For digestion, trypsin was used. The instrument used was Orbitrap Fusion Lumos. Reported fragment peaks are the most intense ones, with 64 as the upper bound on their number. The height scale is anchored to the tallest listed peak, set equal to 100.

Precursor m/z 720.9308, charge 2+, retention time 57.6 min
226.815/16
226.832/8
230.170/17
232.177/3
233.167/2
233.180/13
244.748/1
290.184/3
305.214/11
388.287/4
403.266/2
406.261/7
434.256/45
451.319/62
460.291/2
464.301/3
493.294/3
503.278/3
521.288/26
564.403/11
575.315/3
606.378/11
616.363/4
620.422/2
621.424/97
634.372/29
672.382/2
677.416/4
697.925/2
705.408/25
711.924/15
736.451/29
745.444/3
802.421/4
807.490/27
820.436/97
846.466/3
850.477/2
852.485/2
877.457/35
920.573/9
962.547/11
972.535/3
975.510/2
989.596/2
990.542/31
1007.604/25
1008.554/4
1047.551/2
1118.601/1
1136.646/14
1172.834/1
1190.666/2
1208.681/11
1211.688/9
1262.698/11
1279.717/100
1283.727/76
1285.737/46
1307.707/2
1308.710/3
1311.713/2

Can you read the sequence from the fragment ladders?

A precursor at m/z 720.9308 with charge 2+ means a neutral mass of 1439.847 Da.

Reading from the C-terminal end, the y series starts at water plus a proton (19.018):
y1 451.319: +432.301 = K(+304.21)
y2 564.403: +113.084 = L/I
y3 621.424: +57.021 = G
y4 736.451: +115.027 = D
y5 807.490: +71.039 = A
y6 920.573: +113.083 = L/I
y7 1007.604: +87.031 = S
Gap from the last y ion to MH+: 433.25 = E with the terminal +304.21

Stepping through the b ions from the N-terminus, beginning from a proton (1.007):
b1 434.256: +433.249 = E with the terminal +304.21
b2 521.288: +87.032 = S
b3 634.372: +113.084 = L/I
b4 705.408: +71.036 = A
b5 820.436: +115.028 = D
b6 877.457: +57.021 = G
b7 990.542: +113.085 = L/I
What remains between the final b ion and the whole peptide (MH+, less water)? 432.30 = K(+304.21)

The sequence assigned to this spectrum is [+304.2071]-ESLADGIK[+304.2071], and its computed mass is 1439.848 Da. These steps cannot tell L from I.

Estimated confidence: 0.99
Ion assignments:
451.319	y1+
564.403	y2+
621.424	y3+
736.451	y4+
807.490	y5+
920.573	y6+
1007.604	y7+
434.256	b1+
521.288	b2+
634.372	b3+
705.408	b4+
820.436	b5+
877.457	b6+
990.542	b7+
989.596	y7-H2O+
503.278	b2-H2O+
616.363	b3-H2O+
802.421	b5-H2O+
972.535	b7-H2O+
406.261	a1+
493.294	a2+
606.378	a3+
677.416	a4+
962.547	a7+
711.924	precursor-H2O++
305.214	tag ion